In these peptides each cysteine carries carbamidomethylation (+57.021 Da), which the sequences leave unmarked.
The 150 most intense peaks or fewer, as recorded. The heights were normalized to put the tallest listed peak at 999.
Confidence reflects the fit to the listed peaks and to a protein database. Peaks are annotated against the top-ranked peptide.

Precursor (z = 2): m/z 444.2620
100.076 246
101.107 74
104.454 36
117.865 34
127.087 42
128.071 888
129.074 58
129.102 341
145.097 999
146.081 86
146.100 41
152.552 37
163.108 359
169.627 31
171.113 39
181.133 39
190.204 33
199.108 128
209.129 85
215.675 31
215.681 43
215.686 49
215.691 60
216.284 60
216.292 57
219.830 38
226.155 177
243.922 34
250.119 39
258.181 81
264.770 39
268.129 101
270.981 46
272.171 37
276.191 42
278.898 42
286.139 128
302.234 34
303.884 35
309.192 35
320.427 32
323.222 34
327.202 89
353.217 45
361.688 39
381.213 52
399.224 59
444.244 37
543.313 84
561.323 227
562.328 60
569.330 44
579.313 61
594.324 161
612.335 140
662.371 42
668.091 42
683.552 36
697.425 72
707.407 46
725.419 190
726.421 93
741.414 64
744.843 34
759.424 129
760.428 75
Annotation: none made
Leading candidate: unknown
Measured neutral mass: 886.509 Da

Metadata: The study covers Homo sapiens and Mus musculus. Conditions of this sample: strain: HEp3; material: tumor xenograft; health: head and neck squamous cell carcinoma; tumor state: proliferative; extract: decellularized ECM-enriched insoluble fraction. Digestion protease: trypsin. Spectrometer: LTQ Orbitrap Velos.